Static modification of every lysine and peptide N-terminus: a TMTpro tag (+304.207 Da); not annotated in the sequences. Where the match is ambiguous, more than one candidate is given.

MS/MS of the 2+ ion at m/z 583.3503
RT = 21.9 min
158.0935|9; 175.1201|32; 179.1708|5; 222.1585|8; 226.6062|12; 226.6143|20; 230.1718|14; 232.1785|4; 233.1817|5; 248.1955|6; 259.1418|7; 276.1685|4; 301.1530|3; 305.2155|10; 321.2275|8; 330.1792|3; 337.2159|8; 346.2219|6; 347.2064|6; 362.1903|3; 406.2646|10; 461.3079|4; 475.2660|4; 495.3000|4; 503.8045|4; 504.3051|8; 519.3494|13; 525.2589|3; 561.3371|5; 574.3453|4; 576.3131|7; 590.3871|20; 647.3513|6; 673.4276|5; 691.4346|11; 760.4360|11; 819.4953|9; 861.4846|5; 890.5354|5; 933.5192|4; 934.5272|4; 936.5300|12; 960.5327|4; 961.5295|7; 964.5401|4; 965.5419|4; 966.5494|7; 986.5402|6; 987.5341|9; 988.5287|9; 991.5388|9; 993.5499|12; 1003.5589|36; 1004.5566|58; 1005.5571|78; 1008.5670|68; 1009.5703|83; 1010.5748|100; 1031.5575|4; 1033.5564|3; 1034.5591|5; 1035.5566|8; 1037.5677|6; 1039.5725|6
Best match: TLATQATR
Match probability: 99%
Lower-ranked matches: -
Modifications: only the fixed ones
Chemical formula: C43[13C]7H89N13[15N]2O16
Precursor mass error: +6.3 ppm
Bond coverage: 7 of 7
Source protein: ADP-ribosylation factor GTPase-activating protein 3 (Arfgap3, Q9D8S3)
Protein's organism: Mus musculus
Observed mass: 1164.686 Da
Order not fixed by the main ion series: none
Fragment assignments:
- 158.0935: y1-NH3
- 175.1201: y1
- 259.1418: y2-NH3
- 276.1685: y2
- 305.2155: whole tag
- 330.1792: y3-NH3
- 347.2064: y3
- 406.2646: b1
- 475.2660: y4
- 519.3494: b2
- 574.3453: parent-H2O(2+)
- 576.3131: y5
- 590.3871: b3
- 647.3513: y6
- 673.4276: b4-H2O
- 691.4346: b4
- 760.4360: y7
- 819.4953: b5
- 890.5354: b6

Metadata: Sample species: Mus musculus. Sample details: run type: fraction series; material: neocortex; fraction: basic pH fraction 64. Digestion: trypsin. Mass spectrometer: Orbitrap Exploris 480. Fragmentation method: HCD.